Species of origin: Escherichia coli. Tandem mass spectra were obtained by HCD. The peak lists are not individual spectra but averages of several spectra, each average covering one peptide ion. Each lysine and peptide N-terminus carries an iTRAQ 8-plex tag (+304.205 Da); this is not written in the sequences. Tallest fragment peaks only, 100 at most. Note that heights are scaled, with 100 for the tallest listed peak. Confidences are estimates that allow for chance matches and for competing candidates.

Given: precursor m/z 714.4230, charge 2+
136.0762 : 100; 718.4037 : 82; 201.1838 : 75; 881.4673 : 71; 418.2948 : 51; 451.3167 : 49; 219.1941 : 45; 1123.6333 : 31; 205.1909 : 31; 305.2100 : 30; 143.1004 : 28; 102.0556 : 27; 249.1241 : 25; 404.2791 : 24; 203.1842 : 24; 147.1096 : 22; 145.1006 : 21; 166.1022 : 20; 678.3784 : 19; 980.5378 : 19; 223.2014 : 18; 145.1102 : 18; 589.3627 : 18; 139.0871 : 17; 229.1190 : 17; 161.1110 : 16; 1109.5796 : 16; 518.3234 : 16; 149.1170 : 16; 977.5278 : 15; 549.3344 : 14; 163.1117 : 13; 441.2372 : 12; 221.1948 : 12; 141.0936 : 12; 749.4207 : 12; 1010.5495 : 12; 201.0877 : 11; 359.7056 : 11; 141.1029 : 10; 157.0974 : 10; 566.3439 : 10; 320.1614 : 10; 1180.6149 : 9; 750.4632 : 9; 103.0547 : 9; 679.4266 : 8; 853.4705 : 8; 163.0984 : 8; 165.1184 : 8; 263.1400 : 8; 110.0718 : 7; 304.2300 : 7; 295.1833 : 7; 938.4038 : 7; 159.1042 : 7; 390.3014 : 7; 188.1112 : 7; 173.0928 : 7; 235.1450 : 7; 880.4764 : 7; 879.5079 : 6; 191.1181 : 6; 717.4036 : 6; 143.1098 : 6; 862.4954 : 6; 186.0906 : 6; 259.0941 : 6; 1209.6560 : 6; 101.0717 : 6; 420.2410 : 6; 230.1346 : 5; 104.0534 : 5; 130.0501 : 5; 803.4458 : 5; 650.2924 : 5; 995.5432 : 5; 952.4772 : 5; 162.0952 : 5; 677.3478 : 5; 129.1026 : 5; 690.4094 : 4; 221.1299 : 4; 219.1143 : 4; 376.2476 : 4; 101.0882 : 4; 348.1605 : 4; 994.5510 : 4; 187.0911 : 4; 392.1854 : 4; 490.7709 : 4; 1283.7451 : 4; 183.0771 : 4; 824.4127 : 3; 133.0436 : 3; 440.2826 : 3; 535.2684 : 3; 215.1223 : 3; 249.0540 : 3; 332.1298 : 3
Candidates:
1) LMEALDK	99%
Modifications: only the fixed ones
Chemical formula: C49[13C]14H110N14[15N]2O18S
Calculated mass: 1426.8315 Da
Intensity explained: 20%
Stretches of unproven order: none
Peak assignments: 451.3167 y1, 566.3439 y2, 679.4266 y3, 750.4632 y4, 879.5079 y5, 1010.5495 y6, 418.2948 b1, 549.3344 b2, 678.3784 b3, 749.4207 b4, 862.4954 b5, 977.5278 b6, 390.3014 a1, 102.0556 E immonium, 104.0534 M immonium, 305.2100 tag ion